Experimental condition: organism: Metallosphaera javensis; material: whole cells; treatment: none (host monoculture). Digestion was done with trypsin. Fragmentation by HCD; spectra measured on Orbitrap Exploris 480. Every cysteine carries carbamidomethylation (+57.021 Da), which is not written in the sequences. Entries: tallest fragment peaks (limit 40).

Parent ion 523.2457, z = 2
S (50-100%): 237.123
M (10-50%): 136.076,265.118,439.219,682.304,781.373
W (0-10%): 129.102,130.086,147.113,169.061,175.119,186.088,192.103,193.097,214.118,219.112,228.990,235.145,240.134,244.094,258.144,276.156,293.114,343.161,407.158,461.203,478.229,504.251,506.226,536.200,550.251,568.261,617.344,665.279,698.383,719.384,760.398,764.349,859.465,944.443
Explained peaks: y1 147.11 | y2 276.16 | y3 439.22 | y4 568.26 | y5 682.30 | y6 781.37 | y7 944.44 | b2 265.12 | b4 478.23 | y1-18 129.10 | y1-17 130.09 | y2-18 258.14 | y4-18 550.25 | y5-17 665.28 | y6-17 764.35 | b4-17 461.20 | a2 237.12 | int. VN 214.12 | int. NE 244.09 | int. EY 293.11 | int. VNE 343.16 | int. NEY 407.16 | int. YVNE 506.23 | int. NEYE 536.20 | Imm-Y 136.08
Proposed sequence: TYVNEYEK 0.99
Modified residues: none; Monoisotopic mass: 1044.4764 Da; Mass error: +0.4 ppm; Explained intensity: 87%; Bond coverage: 7 of 7; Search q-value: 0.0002; Residues the ladder does not order: none